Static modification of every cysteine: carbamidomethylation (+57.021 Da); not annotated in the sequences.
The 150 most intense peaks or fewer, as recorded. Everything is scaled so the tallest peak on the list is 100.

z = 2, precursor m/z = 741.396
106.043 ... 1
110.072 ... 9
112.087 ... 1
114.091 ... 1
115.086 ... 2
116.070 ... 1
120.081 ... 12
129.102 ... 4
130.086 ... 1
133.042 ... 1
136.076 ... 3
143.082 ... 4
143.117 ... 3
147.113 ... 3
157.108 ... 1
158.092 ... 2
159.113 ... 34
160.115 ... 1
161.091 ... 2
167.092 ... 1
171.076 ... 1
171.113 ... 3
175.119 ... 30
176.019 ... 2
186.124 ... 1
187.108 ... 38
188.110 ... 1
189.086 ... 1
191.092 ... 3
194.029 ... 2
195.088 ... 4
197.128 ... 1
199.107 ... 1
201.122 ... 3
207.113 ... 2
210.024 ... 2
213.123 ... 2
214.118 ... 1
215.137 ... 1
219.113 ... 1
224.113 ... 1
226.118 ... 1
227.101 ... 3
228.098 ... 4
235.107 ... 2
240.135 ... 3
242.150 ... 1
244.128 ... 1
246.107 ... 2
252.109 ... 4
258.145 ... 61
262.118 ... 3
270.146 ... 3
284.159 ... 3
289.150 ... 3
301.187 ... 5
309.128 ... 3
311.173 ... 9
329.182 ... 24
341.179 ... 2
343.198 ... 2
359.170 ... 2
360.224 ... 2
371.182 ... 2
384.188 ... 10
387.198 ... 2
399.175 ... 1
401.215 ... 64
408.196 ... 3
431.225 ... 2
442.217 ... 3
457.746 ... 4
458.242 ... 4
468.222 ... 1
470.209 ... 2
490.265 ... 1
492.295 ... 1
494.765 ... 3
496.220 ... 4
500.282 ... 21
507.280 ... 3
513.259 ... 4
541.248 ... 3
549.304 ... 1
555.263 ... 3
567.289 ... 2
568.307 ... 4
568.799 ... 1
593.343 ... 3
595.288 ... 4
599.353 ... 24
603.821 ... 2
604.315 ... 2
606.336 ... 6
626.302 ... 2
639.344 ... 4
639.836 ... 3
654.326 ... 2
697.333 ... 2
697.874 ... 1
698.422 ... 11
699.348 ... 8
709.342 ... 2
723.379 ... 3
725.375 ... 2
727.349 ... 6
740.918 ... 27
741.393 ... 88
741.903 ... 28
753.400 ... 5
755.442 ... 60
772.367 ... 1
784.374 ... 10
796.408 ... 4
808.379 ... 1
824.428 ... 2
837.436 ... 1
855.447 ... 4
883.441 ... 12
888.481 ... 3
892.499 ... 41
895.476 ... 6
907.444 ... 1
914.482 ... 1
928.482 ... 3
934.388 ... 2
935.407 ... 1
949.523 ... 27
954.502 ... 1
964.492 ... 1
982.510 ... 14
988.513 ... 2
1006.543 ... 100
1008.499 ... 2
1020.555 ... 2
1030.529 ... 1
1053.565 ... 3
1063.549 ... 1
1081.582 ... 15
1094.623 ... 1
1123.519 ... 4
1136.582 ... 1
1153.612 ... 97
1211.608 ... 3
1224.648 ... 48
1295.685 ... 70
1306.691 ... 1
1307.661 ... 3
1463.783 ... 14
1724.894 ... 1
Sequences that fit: {"SVAAFGGHGVVVPER": 0.99}
Modified residues: none
Share of listed intensity explained: 79%
Observed mass: 1480.777 Da
Order not fixed by the main ion series: P13-E14
Peaks accounted for:
mz,ion
110.072,immonium H
112.087,immonium R-NH3
115.086,int. AA-CO
120.081,immonium F
143.082,int. AA
143.117,int. VA-CO
157.108,y1-H2O
158.092,y1-NH3
159.113,a2
160.115,a2+i
167.092,int. GH-CO
171.113,int. VA
175.119,y1
187.108,b2
188.110,b2+i
195.088,int. GH
197.128,int. VP
199.107,int. PE-CO
219.113,int. AF
227.101,int. PE
240.135,b3-H2O
242.150,int. VAA
252.109,int. GGH
258.145,b3
262.118,int. FGG
301.187,a4
309.128,int. GGHG
311.173,b4-H2O
329.182,b4
384.188,y3-NH3
399.175,int. FGGH
401.215,y3
458.242,b5-H2O
494.765,y10-H2O^2
500.282,y4
568.307,y11-H2O^2
568.799,y11-NH3^2
599.353,y5
603.821,y12-H2O^2
604.315,y12-NH3^2
639.344,y13-H2O^2
639.836,y13-NH3^2
697.874,y14^2
698.422,y6
709.342,b8-H2O
727.349,b8
741.393,parent^2
755.442,y7
784.374,b9
855.447,a10
883.441,b10
892.499,y8
949.523,y9
964.492,b11-H2O
982.510,b11
1006.543,y10
1081.582,b12
1136.582,y11-NH3
1153.612,y11
1224.648,y12
1295.685,y13

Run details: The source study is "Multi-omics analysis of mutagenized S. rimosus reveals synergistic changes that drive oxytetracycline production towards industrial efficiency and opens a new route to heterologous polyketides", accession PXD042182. The biological source of the sample is Streptomyces rimosus subsp. rimosus. Proteolytic enzyme: trypsin. Note that the instrument was Q Exactive HF. Peaks come from MaxQuant's processed lists, in which most multiply charged fragments are given as 1+.